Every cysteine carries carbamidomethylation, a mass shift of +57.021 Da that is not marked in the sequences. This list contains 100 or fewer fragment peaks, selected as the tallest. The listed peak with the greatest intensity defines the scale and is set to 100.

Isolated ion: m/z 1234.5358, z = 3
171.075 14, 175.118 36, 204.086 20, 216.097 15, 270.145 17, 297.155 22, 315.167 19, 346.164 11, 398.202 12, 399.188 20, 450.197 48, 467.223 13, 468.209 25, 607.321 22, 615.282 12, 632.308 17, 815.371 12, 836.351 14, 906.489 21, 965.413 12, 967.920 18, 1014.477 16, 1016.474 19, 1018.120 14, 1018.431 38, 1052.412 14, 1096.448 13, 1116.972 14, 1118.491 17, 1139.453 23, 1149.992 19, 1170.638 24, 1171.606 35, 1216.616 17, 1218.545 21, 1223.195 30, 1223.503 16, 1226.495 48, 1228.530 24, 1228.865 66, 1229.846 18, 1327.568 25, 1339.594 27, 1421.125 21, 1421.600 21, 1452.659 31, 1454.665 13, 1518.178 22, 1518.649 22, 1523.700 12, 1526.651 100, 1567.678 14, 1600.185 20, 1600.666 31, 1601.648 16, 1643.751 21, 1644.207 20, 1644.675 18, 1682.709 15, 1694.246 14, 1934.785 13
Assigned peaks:
175.118: y1
836.351: y6
965.413: y7
1052.412: y8
1139.453: y9
1226.495: y10
1339.594: y11
1452.659: y12
1567.678: y13
1682.709: y14
1934.785: y16
967.920: y16(2+)
1149.992: y19(2+)
1218.545: y20(2+)
1327.568: y22(2+)
1526.651: y26(2+)
1600.185: y27(2+)
1694.246: y29(2+)
216.097: b2
315.167: b3
297.155: b3-18
398.202: b4-18
399.188: b4-17
632.308: b6-18
1116.972: b20-17(2+)
1228.530: precursor-18(3+)
1228.865: precursor-17(3+)
Sequences that fit:
* QSVTSFPDADAFHHQVHDDDLLSSSEEECKDR, 99%
Modifications: only the fixed ones
Bonds covered: 18 of 31
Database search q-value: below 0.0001
Organism: Homo sapiens
Observed mass: 3700.586 Da
Order not shown by the fragments: Q1-S2, T4-S5, P7-D10, A11-F12, H14-V16, H17-D18, E27-D31

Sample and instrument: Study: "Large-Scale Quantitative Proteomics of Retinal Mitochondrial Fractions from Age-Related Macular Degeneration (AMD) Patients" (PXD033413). The biological source of the sample is Homo sapiens. Proteins were subjected to digestion with trypsin. Spectra from Orbitrap Fusion Lumos.